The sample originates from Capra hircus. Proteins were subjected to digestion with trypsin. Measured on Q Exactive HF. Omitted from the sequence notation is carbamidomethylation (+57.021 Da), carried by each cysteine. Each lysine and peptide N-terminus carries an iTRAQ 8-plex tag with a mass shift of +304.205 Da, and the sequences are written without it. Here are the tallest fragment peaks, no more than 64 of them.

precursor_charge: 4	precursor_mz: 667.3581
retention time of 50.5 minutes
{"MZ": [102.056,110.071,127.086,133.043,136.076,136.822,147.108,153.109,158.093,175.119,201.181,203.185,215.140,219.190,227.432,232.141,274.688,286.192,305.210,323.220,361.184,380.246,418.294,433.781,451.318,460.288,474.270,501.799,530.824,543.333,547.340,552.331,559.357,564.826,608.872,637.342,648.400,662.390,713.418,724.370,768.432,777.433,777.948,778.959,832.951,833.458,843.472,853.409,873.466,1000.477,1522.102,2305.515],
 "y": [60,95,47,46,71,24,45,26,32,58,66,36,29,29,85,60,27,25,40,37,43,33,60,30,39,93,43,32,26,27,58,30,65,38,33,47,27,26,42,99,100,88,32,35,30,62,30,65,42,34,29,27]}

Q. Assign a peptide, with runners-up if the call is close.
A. LQDKTETELFESYIEGR
Posterior probability: 0.99

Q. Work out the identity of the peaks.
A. 175.12 y1, 232.14 y2, 361.18 y3, 474.27 y4, 637.34 y5, 724.37 y6, 853.41 y7, 1000.48 y8, 418.29 b1, 547.34 b4++, 662.39 b6++, 777.43 b8++, 158.09 y1-NH3, 768.43 b8-H2O++, 102.06 imm(E), 136.08 imm(Y)

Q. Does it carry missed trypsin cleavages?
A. Uncut after K4; total 1.

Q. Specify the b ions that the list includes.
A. b1, b4, b6 and b8.

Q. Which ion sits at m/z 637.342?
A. m/z 637.342 is assigned as y5, that is, the last 5 residues (YIEGR), charge 1+.